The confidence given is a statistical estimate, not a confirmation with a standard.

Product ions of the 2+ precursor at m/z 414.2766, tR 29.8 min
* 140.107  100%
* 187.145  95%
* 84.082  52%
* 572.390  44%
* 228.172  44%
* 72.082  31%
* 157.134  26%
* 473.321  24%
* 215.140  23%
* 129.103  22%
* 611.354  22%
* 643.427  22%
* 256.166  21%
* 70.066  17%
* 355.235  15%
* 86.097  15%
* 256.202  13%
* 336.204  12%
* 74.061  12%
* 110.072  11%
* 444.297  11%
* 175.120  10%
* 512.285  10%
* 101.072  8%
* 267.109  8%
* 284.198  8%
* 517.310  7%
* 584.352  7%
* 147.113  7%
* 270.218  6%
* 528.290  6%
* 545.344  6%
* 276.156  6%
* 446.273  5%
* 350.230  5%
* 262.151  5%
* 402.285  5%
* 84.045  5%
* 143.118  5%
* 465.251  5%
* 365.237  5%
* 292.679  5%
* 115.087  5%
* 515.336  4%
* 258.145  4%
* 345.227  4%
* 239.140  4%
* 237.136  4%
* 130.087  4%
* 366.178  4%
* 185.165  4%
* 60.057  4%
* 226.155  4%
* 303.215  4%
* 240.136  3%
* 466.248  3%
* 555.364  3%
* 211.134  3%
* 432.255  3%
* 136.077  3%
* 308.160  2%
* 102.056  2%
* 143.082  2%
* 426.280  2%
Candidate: K[Propionyl]AVAVRK (90%)
Mods: propionylation on K1
Elemental formula: C37H70N12O9
Calculated monoisotopic mass: 826.5389 Da
Bond coverage: 6 of 6
Protein match: Small ribosomal subunit protein uS15 (RPS13, P62277)
Position in protein: 94-100
Neutral mass: 826.539 Da
Peak assignments:
imm(V)	72.08
imm(K-NH3)	84.08
y1-H2O	129.10
y1-NH3	130.09
y1	147.11
a1	157.13
a2	228.17
b2-NH3	239.14
b2	256.17
y2	303.22
b3	355.24
y3	402.29
int. VAVR	426.28
y4	473.32
y5-NH3	555.36
y5	572.39
y6	643.43

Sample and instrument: The analysed material came from Homo sapiens. enzyme=trypsin. For these measurements the instrument was Q Exactive HF and fragmentation was done by HCD.